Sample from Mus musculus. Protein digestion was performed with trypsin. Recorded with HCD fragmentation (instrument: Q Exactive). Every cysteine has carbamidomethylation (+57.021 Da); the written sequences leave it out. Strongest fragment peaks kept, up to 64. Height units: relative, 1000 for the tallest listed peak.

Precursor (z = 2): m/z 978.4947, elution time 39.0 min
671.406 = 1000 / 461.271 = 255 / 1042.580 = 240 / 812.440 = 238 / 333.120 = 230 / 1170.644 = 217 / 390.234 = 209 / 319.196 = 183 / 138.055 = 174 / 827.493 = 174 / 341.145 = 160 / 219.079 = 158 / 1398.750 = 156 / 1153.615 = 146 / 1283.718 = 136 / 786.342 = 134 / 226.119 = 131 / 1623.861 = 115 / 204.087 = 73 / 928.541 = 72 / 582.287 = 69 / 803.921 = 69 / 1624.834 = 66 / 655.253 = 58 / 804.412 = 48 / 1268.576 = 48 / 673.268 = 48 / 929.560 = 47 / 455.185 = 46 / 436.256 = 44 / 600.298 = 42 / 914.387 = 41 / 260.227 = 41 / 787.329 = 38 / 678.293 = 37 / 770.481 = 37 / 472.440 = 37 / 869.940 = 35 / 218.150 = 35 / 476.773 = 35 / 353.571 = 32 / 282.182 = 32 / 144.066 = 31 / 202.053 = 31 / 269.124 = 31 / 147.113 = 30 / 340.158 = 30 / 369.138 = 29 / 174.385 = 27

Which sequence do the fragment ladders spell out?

The 2+ precursor at m/z 978.4947 corresponds to a neutral mass of 1954.975 Da.

With water plus a proton (19.018) as the starting point, the y ladder from the C-terminus reads:
y1 147.113: +128.095 = K
y2 218.150: +71.037 = A
y3 319.196: +101.046 = T
y4 390.234: +71.038 = A
y5 461.271: +71.037 = A
y7 671.406: +210.135 = a gap that could be L/I + P
y8 770.481: +99.075 = V
y9 827.493: +57.012 = G
y10 928.541: +101.048 = T
y11 1042.580: +114.039 = N
y12 1170.644: +128.064 = Q
y13 1283.718: +113.074 = L/I
y14 1398.750: +115.032 = D
y16 1623.861: +225.111 = a gap that could be P + Q
Going from the last y ion to the whole peptide (MH+): 332.12 = a gap (residues unknown)

For the b series, read from the N-terminus and start from a proton (1.007):
b2 219.079: +218.072 = a gap that could be A + M(+15.99), or M + S
b3 333.120: +114.041 = N
b? 673.268: +340.148 = a gap (residues unknown)
b? 786.342: +113.074 = L/I
b? 914.387: +128.045 = Q

These singly charged ions give only part of the sequence: <218.072>N<225.111>DLQNTGV<210.135>AATAK. L is written for L/I.

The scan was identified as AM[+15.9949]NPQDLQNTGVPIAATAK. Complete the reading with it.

AM[+15.9949] weighs 218.073, for the gap of 218.072.
PQ weighs 225.111, for the gap of 225.111.
PI weighs 210.137, for the gap of 210.135.
The peptide's calculated mass is 1954.978 Da.

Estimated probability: 99%
Marked peaks: y1 +K at 147.11; y2 +A at 218.15; y3 +T at 319.20; y4 +A at 390.23; y5 +A at 461.27; y7 +PI at 671.41; y8 +V at 770.48; y9 +G at 827.49; y10 +T at 928.54; y11 +N at 1042.58; y12 +Q at 1170.64; y13 +L at 1283.72; y14 +D at 1398.75; y16 +PQ at 1623.86; y16++ at 812.44; b2 +AM[+15.9949] at 219.08; b3 +N at 333.12; b6 +PQD at 673.27; b7 +L at 786.34; b8 +Q at 914.39; y12-NH3 at 1153.62; y16-NH3++ at 803.92; b3-CH4SO at 269.12; b6-H2O at 655.25; internal PQ at 226.12; internal PIA at 282.18; internal NPQ at 340.16; internal PQD at 341.15; internal NPQD at 455.19; internal PQDLQ at 582.29